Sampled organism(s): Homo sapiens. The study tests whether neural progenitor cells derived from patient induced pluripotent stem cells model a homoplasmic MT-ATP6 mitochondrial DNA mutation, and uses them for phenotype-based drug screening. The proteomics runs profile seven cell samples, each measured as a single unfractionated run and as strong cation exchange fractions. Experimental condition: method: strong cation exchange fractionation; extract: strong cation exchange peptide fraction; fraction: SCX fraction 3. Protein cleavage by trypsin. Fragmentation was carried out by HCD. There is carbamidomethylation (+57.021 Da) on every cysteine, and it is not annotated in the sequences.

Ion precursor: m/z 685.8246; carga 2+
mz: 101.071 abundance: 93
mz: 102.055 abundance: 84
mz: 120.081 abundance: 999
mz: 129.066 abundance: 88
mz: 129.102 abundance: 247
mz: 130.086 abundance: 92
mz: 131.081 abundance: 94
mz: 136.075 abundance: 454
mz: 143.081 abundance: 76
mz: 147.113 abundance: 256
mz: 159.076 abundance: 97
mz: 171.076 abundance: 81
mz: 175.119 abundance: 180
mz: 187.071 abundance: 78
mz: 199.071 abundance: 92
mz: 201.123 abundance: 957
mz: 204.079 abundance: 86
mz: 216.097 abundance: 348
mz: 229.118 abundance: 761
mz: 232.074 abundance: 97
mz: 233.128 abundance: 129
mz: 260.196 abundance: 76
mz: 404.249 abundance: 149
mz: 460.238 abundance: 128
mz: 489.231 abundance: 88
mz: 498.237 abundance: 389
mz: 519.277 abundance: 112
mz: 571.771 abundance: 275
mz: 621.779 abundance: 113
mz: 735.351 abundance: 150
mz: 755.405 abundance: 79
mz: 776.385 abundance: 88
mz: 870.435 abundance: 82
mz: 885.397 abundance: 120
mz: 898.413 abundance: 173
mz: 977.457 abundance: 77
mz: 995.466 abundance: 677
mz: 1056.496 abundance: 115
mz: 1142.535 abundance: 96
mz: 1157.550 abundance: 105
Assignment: DIFPYSEN(deam)KEK
Confidence: 0.99
Modified residues: deamidation on N8; Monoisotopic mass: 1369.6402 Da; Mass error: -4.0 ppm; Cleavages seen: 7 of 10; Residues whose order the peaks leave open: D1-I2, S6-E7, K9-E10
Fragment matches: 102.055: imm(E) | 120.081: imm(F) | 129.102: y1-H2O | 130.086: y1-NH3 | 136.075: imm(Y) | 147.113: y1 | 201.123: a2 | 229.118: b2 | 404.249: y3 | 489.231: y8-H2O 2+ | 498.237: y8 2+ | 519.277: y4 | 571.771: y9 2+ | 735.351: y6 | 898.413: y7 | 977.457: y8-H2O | 995.466: y8 | 1142.535: y9